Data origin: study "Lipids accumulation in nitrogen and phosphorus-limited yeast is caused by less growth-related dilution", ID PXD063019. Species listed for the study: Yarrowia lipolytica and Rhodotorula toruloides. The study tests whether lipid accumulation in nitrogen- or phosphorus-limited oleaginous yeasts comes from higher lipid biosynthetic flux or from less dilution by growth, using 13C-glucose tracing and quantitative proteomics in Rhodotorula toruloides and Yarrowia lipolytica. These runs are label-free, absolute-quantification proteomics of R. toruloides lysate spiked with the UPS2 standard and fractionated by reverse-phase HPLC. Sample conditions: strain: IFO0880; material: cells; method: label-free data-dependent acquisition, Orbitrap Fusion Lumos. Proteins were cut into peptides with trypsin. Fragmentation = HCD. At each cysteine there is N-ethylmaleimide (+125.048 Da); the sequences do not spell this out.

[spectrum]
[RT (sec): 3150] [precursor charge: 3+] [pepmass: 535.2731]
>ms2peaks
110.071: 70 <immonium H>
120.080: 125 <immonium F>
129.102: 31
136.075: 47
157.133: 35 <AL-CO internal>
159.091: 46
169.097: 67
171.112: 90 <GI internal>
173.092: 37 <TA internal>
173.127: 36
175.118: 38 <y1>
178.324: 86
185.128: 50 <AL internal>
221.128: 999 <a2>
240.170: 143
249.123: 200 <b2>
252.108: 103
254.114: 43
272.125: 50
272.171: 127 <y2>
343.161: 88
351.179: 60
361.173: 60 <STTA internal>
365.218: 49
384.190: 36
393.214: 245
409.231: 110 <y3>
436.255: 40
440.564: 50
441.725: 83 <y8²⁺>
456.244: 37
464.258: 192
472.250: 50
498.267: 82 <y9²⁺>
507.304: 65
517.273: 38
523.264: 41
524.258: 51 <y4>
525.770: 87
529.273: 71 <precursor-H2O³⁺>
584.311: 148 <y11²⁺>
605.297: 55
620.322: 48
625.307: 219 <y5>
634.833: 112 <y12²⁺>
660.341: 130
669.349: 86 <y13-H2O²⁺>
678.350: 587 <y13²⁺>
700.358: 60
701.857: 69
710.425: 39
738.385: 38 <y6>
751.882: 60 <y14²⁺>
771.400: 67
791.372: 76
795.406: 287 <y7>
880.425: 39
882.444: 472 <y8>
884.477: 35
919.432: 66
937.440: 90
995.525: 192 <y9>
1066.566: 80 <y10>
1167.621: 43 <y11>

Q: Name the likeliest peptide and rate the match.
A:
- TFSTTALSGITDHPR (99%)

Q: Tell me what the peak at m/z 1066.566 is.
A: m/z 1066.566, ion y10, the last 10 residues (ALSGITDHPR), charge 1+.

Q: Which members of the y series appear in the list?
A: y1, y2, y3, y4, y5, y6, y7, y8, y9, y10, y11, y12, y13 and y14.

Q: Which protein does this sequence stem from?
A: RHTO0S17e02762g1_1 (RHTO0S_17e02762g, A0A061BEI7, Rhodotorula toruloides), residues 171 to 185 (shared; other genes: 3).

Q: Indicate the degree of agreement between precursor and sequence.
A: Referenced to the computed m/z of 535.2740, the error is -1.7 ppm.